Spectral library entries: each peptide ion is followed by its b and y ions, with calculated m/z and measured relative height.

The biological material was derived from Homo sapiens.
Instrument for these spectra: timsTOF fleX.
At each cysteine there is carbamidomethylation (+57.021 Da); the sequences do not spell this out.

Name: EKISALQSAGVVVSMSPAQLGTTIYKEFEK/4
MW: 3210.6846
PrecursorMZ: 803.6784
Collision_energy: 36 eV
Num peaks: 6
843.425 40 y6
928.510 52 b9
965.485 98 y17^2+
985.531 32 b10
1015.019 78 y18^2+
1064.553 100 y19^2+

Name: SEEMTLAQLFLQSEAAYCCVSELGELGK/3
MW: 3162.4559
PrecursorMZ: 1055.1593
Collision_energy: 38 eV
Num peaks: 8
886.895 100 y16^2+
890.392 38 b8
931.509 45 y9
1003.477 20 b9
1007.466 22 y18^2+
1081.001 95 y19^2+
1091.540 36 y10
1201.572 31 y21^2+

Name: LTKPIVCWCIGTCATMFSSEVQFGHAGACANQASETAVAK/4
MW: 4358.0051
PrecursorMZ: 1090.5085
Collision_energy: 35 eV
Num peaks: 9
881.428 40 b15^2+
895.418 32 y18^2+
904.473 16 y9
946.948 44 b16^2+
959.447 29 y19^2+
1018.516 16 y10
1020.482 53 b17^2+
1107.514 21 b19^2+
1117.019 100 y22^2+

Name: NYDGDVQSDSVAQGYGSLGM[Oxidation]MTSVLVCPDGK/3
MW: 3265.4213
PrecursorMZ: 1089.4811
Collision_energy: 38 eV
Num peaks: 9
887.466 84 y8
944.436 58 y18^2+
974.498 88 y9
994.375 95 b9
1008.465 100 y19^2+
1043.984 40 y20^2+
1075.545 81 y10
1081.407 63 b10
1251.512 82 b12

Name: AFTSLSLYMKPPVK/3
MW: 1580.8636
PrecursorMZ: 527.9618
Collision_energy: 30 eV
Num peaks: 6
699.422 22 y6
720.393 30 b7
862.486 100 y7
975.570 91 y8
1062.602 49 y9
1175.686 9 y10

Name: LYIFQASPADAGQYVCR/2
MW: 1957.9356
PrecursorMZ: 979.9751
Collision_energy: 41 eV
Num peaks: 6
968.425 75 y8
1039.463 54 y9
1106.552 31 b10
1136.515 100 y10
1223.547 18 y11
1294.584 14 y12

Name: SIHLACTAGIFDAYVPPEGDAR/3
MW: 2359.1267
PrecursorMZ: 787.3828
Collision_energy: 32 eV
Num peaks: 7
753.865 71 y14^2+
840.421 48 y8
911.440 88 b9
919.923 89 y17^2+
971.972 100 b18^2+
1003.484 64 y9
1024.524 88 b10

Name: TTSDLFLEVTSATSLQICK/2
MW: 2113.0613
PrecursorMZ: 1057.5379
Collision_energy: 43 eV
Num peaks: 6
907.441 74 b8
920.487 74 y8
1006.509 81 b9
1007.519 100 y9
1107.557 78 b10
1108.567 41 y10

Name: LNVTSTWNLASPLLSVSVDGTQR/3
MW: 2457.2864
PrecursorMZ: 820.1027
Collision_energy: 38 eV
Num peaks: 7
762.374 98 y7
861.442 23 y8
948.474 28 y9
1029.536 91 b9
1061.559 81 y10
1100.573 100 b10
1187.605 53 b11

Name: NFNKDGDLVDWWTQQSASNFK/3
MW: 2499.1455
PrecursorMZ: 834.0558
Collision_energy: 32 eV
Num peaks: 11
781.384 88 y7
904.416 53 b8
909.442 36 y8
924.421 93 b15^2+
967.937 61 b16^2+
1003.456 92 b17^2+
1003.484 41 b9
1010.490 92 y9
1118.511 100 b10
1120.024 53 y19^2+
1196.569 17 y10

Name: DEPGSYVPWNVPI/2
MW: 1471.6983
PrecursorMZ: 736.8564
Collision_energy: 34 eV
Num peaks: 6
725.398 60 y6
824.466 37 y7
1031.447 48 b9
1074.562 71 y9
1145.490 100 b10
1228.636 100 y11

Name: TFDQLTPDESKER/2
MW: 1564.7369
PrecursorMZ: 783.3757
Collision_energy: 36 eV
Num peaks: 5
763.358 100 y6
860.411 14 y7
961.458 47 y8
1047.463 69 b9
1074.543 46 y9